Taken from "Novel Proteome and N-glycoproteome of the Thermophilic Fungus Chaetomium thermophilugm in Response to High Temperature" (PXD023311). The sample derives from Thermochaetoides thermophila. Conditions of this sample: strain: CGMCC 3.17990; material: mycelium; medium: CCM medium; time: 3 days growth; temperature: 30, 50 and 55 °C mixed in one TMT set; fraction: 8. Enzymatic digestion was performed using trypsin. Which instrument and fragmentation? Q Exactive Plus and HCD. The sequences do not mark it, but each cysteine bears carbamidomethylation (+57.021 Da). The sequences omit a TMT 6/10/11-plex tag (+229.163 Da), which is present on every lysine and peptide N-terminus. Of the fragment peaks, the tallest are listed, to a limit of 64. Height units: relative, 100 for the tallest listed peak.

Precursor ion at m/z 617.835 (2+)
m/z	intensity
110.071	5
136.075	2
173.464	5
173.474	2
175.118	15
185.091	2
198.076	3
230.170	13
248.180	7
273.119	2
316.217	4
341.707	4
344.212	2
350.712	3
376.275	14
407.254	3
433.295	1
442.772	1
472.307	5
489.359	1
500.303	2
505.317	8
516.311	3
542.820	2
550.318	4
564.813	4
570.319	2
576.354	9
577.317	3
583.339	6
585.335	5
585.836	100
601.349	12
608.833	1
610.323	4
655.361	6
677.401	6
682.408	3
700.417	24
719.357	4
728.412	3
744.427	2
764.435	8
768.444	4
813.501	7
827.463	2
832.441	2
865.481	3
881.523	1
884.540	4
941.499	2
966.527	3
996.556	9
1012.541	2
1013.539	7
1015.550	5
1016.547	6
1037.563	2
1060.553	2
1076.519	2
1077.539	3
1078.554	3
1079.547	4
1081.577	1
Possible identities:
1) NM(ox)VEILDR (fairly high, 90%)
Chemical formula: C49[13C]4H92N13[15N]O17S
Monoisotopic mass: 1233.6590 Da
Explained intensity: 44%
Cleavages seen: 5 of 7
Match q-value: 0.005
Protein's organism: Chaetomium thermophilum
Observed mass: 1233.655 Da
What each peak is:
- 175.118: y(1)+
- 230.170: cleaved tag
- 273.119: y(2)-NH3+
- 316.217: a(1)+
- 344.212: b(1)+
- 516.311: y(4)+
- 585.836: parent-CH4SO++
- 608.833: parent-H2O++
- 655.361: b(4)-CH4SO+
- 719.357: b(4)+
- 744.427: y(6)+
- 768.444: b(5)-CH4SO+
- 827.463: y(7)-CH4SO+
- 832.441: b(5)+
- 881.523: b(6)-CH4SO+
- 996.556: b(7)-CH4SO+
- 1060.553: b(7)+